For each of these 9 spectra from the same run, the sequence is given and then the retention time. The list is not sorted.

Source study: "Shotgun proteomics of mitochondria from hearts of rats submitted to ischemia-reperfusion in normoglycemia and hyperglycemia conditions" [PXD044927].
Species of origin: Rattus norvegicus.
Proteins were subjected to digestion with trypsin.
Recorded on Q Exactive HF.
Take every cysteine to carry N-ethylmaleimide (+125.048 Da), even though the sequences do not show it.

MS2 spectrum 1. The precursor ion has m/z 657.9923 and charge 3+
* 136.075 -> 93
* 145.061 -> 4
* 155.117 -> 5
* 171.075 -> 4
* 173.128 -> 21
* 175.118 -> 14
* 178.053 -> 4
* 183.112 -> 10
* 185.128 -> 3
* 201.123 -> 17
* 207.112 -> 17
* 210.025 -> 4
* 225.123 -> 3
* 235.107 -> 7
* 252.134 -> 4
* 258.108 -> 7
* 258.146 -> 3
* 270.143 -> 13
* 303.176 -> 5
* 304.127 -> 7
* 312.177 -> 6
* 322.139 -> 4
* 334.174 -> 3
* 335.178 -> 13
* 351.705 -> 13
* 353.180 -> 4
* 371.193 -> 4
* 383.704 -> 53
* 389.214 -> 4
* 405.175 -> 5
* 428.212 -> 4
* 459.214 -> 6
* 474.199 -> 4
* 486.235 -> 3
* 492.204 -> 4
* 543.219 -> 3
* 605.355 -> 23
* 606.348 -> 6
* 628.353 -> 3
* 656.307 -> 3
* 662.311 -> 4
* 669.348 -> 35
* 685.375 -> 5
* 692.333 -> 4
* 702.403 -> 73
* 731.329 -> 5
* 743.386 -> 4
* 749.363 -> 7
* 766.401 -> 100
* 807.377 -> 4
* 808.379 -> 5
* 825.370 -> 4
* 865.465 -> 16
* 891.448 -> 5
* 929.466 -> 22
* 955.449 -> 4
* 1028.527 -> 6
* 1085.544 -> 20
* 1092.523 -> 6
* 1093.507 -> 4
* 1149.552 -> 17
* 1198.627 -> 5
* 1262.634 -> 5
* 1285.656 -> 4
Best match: LSSFSTSLGYYPPIM(+15.99)HR
Chance of being right: 0.99
Fragment assignments:
y_1	175.118
y_2	312.177
y_3	459.214
y_5	669.348
y_5^2+	335.178
y_6	766.401
y_6^2+	383.704
y_7	929.466
y_8	1092.523
y_9	1149.552
y_10	1262.634
b_2	201.123
y_5-CH4SO^2+	303.176
y_6-CH4SO	702.403
y_6-CH4SO^2+	351.705
y_7-CH4SO	865.465
y_8-CH4SO	1028.527
y_9-CH4SO	1085.544
y_10-CH4SO	1198.627
b_2-H2O	183.112
b_3-H2O	270.143
a_2	173.128
internal-SF-CO	207.112
internal-SF	235.107
internal-SLG	258.146
internal-SSF-H2O	304.127
internal-SSF	322.139
internal-LGY	334.174
immonium Y	136.075
RT (min): 57.6

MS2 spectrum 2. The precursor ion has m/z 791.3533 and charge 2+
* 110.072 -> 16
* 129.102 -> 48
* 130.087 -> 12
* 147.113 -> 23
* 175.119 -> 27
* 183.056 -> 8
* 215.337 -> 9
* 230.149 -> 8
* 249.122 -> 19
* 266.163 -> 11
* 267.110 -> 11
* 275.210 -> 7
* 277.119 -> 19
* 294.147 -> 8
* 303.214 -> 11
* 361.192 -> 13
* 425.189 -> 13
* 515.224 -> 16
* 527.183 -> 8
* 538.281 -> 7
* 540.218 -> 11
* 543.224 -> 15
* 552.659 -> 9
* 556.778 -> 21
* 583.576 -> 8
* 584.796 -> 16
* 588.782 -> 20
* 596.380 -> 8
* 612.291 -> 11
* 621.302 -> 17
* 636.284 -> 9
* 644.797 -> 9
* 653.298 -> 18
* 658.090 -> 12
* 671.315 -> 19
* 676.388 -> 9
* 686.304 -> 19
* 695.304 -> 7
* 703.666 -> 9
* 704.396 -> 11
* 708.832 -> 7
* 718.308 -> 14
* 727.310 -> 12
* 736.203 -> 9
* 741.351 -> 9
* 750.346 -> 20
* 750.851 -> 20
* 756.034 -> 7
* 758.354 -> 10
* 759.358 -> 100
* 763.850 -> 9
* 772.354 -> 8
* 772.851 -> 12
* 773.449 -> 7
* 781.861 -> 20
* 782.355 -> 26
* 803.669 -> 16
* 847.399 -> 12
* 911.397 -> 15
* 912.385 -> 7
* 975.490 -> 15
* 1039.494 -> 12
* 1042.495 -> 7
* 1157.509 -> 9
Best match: FEEHKNEKDMM(+15.99)K
Chance of being right: 0.95
Fragment assignments:
y_1	147.113
y_2	294.147
y_3	425.189
y_4	540.218
y_7	911.397
y_8	1039.494
y_9^2+	588.782
y_10^2+	653.298
b_2	277.119
b_4	543.224
b_5	671.315
b_8	1042.495
b_9	1157.509
b_10^2+	644.797
b_11^2+	718.308
y_1-H2O	129.102
y_1-NH3	130.087
y_2-CH4SO	230.149
y_3-CH4SO	361.192
y_7-CH4SO	847.399
y_8-CH4SO	975.490
y_9-CH4SO^2+	556.778
y_10-CH4SO^2+	621.302
b_10-NH3^2+	636.284
a_2	249.122
a_4	515.224
prec-CH4SO^2+	759.358
prec-H2O^2+	782.355
immonium H	110.072
RT (min): 4.0

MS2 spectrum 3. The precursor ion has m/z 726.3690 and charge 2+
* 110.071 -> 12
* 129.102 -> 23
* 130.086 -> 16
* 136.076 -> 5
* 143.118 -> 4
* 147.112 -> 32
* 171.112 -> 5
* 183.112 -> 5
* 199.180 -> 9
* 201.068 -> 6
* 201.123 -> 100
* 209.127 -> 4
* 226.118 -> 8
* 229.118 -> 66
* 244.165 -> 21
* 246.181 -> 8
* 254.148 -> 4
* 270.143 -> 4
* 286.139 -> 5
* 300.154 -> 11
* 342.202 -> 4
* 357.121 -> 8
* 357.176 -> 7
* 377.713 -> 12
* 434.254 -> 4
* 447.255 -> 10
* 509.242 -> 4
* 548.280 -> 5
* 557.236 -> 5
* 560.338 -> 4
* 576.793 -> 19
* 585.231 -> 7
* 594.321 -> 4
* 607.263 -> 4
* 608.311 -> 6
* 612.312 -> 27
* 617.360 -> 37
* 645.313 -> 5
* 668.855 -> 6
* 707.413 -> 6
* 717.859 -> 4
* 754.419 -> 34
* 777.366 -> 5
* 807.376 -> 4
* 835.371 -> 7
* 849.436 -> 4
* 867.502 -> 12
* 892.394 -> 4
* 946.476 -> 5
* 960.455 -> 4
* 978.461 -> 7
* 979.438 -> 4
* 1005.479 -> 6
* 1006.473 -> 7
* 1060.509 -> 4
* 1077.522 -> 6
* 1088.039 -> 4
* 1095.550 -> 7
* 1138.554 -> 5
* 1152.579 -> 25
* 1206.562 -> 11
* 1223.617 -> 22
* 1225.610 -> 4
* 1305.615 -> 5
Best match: DLAGCIHGLSNVK
Chance of being right: 0.99
Fragment assignments:
y_1	147.112
y_2	246.181
y_4	447.255
y_5	560.338
y_6	617.360
y_7	754.419
y_7^2+	377.713
y_8	867.502
y_8^2+	434.254
y_9	1095.550
y_9^2+	548.280
y_10	1152.579
y_10^2+	576.793
y_11	1223.617
y_11^2+	612.312
y_12^2+	668.855
b_2	229.118
b_3	300.154
b_4	357.176
b_5	585.231
b_7	835.371
b_8	892.394
b_9	1005.479
b_11	1206.562
b_12	1305.615
y_1-H2O	129.102
y_1-NH3	130.086
a_2	201.123
a_5	557.236
a_7	807.376
prec-NH3^2+	717.859
internal-GL-CO	143.118
internal-GL	171.112
internal-AGC	357.121
immonium H	110.071
RT (min): 64.1

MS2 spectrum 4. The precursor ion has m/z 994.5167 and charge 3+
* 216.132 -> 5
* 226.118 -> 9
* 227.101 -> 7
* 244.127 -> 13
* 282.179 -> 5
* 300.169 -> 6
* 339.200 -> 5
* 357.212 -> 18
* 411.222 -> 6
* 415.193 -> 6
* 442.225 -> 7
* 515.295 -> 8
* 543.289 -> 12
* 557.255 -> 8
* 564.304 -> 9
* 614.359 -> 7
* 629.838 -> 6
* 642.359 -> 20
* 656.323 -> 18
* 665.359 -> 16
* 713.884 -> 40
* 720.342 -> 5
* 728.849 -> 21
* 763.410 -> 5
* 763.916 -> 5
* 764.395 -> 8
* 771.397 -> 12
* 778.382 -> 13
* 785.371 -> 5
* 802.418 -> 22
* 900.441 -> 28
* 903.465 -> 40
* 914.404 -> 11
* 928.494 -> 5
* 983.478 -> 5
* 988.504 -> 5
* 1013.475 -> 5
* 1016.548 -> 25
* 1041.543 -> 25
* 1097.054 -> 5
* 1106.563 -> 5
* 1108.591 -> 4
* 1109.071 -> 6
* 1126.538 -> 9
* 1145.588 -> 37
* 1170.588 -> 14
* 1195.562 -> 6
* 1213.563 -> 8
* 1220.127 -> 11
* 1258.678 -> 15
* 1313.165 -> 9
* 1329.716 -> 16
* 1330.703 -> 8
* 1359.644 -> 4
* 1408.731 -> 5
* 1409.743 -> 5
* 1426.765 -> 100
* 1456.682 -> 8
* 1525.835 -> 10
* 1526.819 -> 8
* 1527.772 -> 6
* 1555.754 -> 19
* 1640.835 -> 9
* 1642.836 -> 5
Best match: KDIWVEEPESKDVPAIEITHTFLER
Chance of being right: 0.99
Fragment assignments:
y_4	564.304
y_5	665.359
y_6	802.418
y_7	903.465
y_8	1016.548
y_9	1145.588
y_10	1258.678
y_10^2+	629.838
y_11	1329.716
y_12	1426.765
y_12^2+	713.884
y_13	1525.835
y_13^2+	763.410
y_16^2+	928.494
y_18^2+	1041.543
y_20^2+	1170.588
y_21^2+	1220.127
y_22^2+	1313.165
b_2	244.127
b_3	357.212
b_4	543.289
b_5	642.359
b_6	771.397
b_7	900.441
b_9	1126.538
b_10	1213.563
b_12	1456.682
b_12^2+	728.849
b_13	1555.754
b_13^2+	778.382
b_17^2+	983.478
y_12-NH3	1409.743
y_19-H2O^2+	1097.054
b_2-H2O	226.118
b_2-NH3	227.101
b_3-H2O	339.200
b_10-H2O	1195.562
b_12-NH3^2+	720.342
a_2	216.132
a_4	515.295
a_5	614.359
a_13	1527.772
prec-H2O^3+	988.504
internal-PAI	282.179
internal-IW	300.169
internal-PAIE	411.222
internal-DIW	415.193
internal-PESK	442.225
internal-PESKD	557.255
internal-PESKDV	656.323
y_13^2+ isotope	763.916
RT (min): 71.1

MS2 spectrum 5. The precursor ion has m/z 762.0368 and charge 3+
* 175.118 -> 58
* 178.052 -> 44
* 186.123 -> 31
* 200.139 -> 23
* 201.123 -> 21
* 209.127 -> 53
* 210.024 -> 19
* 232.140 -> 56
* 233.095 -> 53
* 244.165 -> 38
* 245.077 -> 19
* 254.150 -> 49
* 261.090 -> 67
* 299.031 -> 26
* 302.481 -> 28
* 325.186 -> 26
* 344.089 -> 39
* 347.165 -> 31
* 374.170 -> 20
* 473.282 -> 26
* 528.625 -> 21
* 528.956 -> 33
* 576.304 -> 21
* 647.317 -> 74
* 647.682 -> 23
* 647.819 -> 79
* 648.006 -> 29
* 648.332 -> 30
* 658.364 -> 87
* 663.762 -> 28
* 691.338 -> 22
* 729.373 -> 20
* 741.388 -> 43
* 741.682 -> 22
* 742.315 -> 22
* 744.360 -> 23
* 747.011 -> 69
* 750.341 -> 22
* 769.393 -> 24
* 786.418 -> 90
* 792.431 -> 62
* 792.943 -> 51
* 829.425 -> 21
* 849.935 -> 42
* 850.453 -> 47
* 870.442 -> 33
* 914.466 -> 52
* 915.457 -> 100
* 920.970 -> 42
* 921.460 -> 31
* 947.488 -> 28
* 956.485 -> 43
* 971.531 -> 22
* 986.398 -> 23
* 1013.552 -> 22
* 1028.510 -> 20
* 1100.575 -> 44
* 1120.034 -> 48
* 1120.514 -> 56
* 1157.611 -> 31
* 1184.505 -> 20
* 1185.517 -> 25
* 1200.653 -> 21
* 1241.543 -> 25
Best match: CDLEDERVVGKEQGQNLAR
Chance of being right: 0.99
Fragment assignments:
y_1	175.118
y_4	473.282
y_6	658.364
y_7	786.418
y_8	915.457
y_10	1100.575
y_14^2+	792.431
y_15^2+	849.935
y_16^2+	914.466
y_18^2+	1028.510
b_2	344.089
b_10	1241.543
y_7-NH3	769.393
RT (min): 43.5

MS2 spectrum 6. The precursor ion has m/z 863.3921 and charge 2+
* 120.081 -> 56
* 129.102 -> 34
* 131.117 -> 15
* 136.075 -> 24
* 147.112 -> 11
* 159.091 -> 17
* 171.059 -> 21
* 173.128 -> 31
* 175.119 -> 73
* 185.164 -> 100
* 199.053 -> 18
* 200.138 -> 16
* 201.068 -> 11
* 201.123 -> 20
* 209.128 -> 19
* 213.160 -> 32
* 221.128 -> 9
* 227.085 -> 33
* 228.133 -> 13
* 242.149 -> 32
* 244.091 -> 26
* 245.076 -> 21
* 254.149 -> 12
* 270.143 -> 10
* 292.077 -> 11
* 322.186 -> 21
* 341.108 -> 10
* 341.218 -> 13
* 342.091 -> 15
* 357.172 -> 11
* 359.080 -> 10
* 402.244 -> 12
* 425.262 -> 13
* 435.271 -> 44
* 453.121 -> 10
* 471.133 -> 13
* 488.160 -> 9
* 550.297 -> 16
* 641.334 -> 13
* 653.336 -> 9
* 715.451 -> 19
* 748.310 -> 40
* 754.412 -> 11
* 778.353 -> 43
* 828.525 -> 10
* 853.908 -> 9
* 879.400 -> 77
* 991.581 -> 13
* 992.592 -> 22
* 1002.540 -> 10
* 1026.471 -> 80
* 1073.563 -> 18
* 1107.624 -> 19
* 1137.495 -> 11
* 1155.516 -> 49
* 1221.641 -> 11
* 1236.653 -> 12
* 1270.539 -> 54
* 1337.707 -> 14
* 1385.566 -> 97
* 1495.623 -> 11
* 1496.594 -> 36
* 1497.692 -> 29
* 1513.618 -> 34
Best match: VLQDDEFTCDLFR
Chance of being right: 0.99
Fragment assignments:
y_1	175.119
y_2	322.186
y_3	435.271
y_4	550.297
y_5	778.353
y_6	879.400
y_7	1026.471
y_8	1155.516
y_9	1270.539
y_10	1385.566
y_11	1513.618
b_2	213.160
b_3	341.218
y_8-H2O	1137.495
y_11-H2O	1495.623
y_11-NH3	1496.594
y_11-H2O^2+	748.310
a_2	185.164
internal-LQ	242.149
internal-QD	244.091
internal-DE	245.076
internal-QDDE	488.160
immonium F	120.081
RT (min): 82.3

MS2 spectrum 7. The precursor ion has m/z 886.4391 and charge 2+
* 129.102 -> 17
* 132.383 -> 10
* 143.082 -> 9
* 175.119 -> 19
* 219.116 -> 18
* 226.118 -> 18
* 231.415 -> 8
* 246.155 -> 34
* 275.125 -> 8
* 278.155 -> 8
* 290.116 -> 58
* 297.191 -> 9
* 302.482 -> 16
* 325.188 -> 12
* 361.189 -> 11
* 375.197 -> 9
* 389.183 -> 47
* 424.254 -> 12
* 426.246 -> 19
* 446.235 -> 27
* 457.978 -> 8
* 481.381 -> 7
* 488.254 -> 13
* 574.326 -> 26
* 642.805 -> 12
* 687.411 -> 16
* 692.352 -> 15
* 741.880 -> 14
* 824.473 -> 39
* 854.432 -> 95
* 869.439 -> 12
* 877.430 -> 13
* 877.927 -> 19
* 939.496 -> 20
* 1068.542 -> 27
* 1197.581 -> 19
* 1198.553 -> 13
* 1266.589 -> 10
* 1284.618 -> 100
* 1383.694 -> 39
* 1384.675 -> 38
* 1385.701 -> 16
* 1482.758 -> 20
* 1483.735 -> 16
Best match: AAM(+15.99)VVSEEDHLKAEAR
Chance of being right: 0.99
Fragment assignments:
y_1	175.119
y_2	246.155
y_3	375.197
y_4	446.235
y_5	574.326
y_6	687.411
y_7	824.473
y_8	939.496
y_9	1068.542
y_10	1197.581
y_11	1284.618
y_11^2+	642.805
y_12	1383.694
y_12^2+	692.352
y_13	1482.758
y_13^2+	741.880
b_2	143.082
b_3	290.116
b_4	389.183
b_5	488.254
b_11	1198.553
y_11-H2O	1266.589
b_3-CH4SO	226.118
b_4-CH4SO	325.188
b_5-CH4SO	424.254
a_4	361.189
prec-CH4SO^2+	854.432
prec-H2O^2+	877.430
prec-NH3^2+	877.927
RT (min): 21.0

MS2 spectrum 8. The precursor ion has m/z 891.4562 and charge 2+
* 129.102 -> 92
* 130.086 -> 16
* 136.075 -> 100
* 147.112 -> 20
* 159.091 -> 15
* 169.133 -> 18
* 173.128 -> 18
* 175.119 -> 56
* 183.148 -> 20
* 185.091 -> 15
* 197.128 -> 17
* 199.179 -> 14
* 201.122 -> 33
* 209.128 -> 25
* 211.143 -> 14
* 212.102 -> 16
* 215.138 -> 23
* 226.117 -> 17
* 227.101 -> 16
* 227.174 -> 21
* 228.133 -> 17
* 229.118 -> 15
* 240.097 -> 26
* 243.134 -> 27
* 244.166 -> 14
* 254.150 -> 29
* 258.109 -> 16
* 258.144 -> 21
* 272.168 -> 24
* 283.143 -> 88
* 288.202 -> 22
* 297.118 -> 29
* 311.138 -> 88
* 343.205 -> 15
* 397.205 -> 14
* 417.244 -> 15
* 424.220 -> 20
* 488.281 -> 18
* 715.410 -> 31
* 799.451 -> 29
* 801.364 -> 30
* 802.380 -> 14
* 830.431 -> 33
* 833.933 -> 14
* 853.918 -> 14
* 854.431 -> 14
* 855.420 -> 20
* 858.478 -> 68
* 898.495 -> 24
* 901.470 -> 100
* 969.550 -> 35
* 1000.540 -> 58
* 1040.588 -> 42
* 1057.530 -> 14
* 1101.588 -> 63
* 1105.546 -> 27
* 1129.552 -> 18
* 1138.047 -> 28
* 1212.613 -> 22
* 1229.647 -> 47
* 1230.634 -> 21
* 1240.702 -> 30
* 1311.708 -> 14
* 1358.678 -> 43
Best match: YFLEQTVADNLALER
Chance of being right: 0.99
Fragment assignments:
y_1	175.119
y_3	417.244
y_4	488.281
y_6	715.410
y_7	830.431
y_8	901.470
y_9	1000.540
y_10	1101.588
y_11	1229.647
y_12	1358.678
b_2	311.138
b_3	424.220
y_11-NH3	1212.613
a_2	283.143
internal-TV-CO	173.128
internal-TV	201.122
internal-LE-CO	215.138
internal-NL	228.133
internal-EQ-H2O	240.097
internal-LE	243.134
internal-EQ	258.109
immonium Y	136.075
Further peaks fit a co-eluting peptide: DLDQASLAAVSQQLAPR, 2+, precursor 891.97. Ions: b_2 229.118, y_2 272.168, y_3 343.205, y_9 969.550, y_10 1040.588, y_12 1240.702
RT (min): 78.1

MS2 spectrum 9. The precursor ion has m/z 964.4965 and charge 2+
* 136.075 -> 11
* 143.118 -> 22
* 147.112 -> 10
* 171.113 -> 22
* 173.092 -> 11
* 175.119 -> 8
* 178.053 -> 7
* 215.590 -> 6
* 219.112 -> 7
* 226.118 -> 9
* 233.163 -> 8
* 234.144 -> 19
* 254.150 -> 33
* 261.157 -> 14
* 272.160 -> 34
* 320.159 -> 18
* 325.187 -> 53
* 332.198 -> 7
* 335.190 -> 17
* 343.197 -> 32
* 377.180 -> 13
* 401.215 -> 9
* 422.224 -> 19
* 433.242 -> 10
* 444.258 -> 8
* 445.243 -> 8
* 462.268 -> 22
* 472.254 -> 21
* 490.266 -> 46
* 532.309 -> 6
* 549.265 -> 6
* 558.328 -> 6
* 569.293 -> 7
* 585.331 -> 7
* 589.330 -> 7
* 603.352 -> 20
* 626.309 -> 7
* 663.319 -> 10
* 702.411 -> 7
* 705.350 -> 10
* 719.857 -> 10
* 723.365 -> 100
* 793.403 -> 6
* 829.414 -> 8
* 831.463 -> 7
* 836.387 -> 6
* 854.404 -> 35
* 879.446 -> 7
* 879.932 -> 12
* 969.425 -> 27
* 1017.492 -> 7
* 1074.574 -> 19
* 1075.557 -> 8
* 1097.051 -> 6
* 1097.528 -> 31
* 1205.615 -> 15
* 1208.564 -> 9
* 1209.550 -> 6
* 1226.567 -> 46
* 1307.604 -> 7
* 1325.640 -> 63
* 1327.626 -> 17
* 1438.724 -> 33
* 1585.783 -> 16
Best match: GITAFIVEKDMPGFSTSK
Chance of being right: 0.99
Fragment assignments:
y_1	147.112
y_2	234.144
y_3	335.190
y_4	422.224
y_5	569.293
y_6	626.309
y_7	723.365
y_8	854.404
y_9	969.425
y_10	1097.528
y_10^2+	549.265
y_11	1226.567
y_12	1325.640
y_12^2+	663.319
y_13	1438.724
y_13^2+	719.857
y_14	1585.783
y_14^2+	793.403
y_16^2+	879.446
b_2	171.113
b_3	272.160
b_4	343.197
b_5	490.266
b_6	603.352
b_7	702.411
b_8	831.463
b_10	1074.574
b_11	1205.615
y_7-H2O	705.350
y_8-H2O	836.387
y_11-H2O	1208.564
y_11-NH3	1209.550
y_12-H2O	1307.604
b_3-H2O	254.150
b_4-H2O	325.187
b_5-H2O	472.254
b_6-H2O	585.331
a_2	143.118
a_5	462.268
internal-TA	173.092
internal-AF	219.112
internal-FI-CO	233.163
internal-FI	261.157
internal-TAF	320.159
internal-AFI	332.198
internal-ITAF	433.242
RT (min): 67.8